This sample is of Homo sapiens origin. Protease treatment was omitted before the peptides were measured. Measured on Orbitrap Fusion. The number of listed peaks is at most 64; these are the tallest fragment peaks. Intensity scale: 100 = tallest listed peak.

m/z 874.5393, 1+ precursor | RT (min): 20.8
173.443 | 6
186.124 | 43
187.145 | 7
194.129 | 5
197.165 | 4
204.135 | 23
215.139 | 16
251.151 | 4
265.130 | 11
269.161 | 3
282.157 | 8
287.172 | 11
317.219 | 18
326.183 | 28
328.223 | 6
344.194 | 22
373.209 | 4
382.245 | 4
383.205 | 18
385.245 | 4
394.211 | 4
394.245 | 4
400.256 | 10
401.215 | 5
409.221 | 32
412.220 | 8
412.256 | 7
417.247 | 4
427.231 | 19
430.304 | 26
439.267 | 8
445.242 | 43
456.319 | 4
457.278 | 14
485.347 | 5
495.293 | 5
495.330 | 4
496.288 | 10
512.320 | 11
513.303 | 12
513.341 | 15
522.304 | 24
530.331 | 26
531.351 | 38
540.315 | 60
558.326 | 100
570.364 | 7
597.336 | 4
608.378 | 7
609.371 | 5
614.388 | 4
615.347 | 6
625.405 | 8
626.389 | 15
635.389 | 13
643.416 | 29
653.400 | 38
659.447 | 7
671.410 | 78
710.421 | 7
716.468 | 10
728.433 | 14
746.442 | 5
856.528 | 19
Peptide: GTGKTLIGK, fairly high
Elemental formula: C38H71N11O12
Theoretical neutral mass: 873.5284 Da
Mass error: +4.2 ppm
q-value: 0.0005
Taxon: Homo sapiens
Residues whose order the peaks leave open: G1-T2
Identified fragments:
ion	m/z
y2	204.135
y3	317.219
y4	430.304
y5	531.351
y6	659.447
y7	716.468
b4	344.194
b5	445.242
b6	558.326
b7	671.410
b8	728.433
y2-H2O	186.124
y5-H2O	513.341
b4-H2O	326.183
b5-H2O	427.231
b6-H2O	540.315
b7-H2O	653.400
b8-H2O	710.421
a5	417.247
a6	530.331
a7	643.416
p-H2O	856.528
int. TL-CO	187.145
int. TL	215.139
int. TGK-H2O	269.161
int. TGK	287.172
int. TLI	328.223
int. TLIG	385.245
int. GKTL	400.256
int. KTLI	456.319